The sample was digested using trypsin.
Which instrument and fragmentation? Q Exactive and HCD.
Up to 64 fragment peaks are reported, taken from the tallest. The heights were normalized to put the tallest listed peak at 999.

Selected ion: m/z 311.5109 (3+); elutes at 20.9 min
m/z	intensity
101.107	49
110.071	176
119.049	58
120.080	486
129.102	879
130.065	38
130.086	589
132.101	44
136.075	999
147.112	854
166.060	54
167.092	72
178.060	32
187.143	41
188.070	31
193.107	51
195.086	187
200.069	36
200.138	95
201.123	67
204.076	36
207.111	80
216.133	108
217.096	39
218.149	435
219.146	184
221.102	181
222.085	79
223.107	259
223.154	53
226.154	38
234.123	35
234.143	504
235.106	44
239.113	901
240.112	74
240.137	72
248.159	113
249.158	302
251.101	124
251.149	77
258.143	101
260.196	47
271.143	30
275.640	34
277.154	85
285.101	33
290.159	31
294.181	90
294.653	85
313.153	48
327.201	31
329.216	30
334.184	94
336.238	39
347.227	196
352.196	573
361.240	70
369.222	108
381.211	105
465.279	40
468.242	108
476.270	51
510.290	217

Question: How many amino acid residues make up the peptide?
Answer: The peptide has 8 residues.

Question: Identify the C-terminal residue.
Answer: Residue: lysine (K).

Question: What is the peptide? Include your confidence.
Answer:
* THIISYAK (confidence 99%)

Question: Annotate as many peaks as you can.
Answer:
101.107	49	K immonium
110.071	176	H immonium
119.049	58	n/a
120.080	486	n/a
129.102	879	y1-H2O
130.065	38	n/a
130.086	589	y1-NH3
132.101	44	n/a
136.075	999	Y immonium
147.112	854	y1
166.060	54	n/a
167.092	72	n/a
178.060	32	n/a
187.143	41	n/a
188.070	31	n/a
193.107	51	n/a
195.086	187	n/a
200.069	36	n/a
200.138	95	y2-H2O
201.123	67	y2-NH3
204.076	36	n/a
207.111	80	internal YA-CO
216.133	108	n/a
217.096	39	n/a
218.149	435	y2
219.146	184	n/a
221.102	181	b2-H2O
222.085	79	n/a
223.107	259	internal SY-CO
223.154	53	internal HI-CO
226.154	38	n/a
234.123	35	n/a
234.143	504	n/a
235.106	44	internal YA
239.113	901	b2
240.112	74	n/a
240.137	72	n/a
248.159	113	n/a
249.158	302	n/a
251.101	124	internal SY
251.149	77	internal HI
258.143	101	n/a
260.196	47	n/a
271.143	30	n/a
275.640	34	n/a
277.154	85	n/a
285.101	33	n/a
290.159	31	n/a
294.181	90	n/a
294.653	85	n/a
313.153	48	n/a
327.201	31	n/a
329.216	30	n/a
334.184	94	b3-H2O
336.238	39	n/a
347.227	196	n/a
352.196	573	b3
361.240	70	n/a
369.222	108	n/a
381.211	105	y3
465.279	40	b4
468.242	108	y4
476.270	51	n/a
510.290	217	n/a

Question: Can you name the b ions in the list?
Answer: b2, b3 and b4.

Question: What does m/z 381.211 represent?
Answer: m/z 381.211 is assigned as y3, that is, the last 3 residues (YAK), charge 1+.

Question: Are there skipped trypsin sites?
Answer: Missed cleavages: none.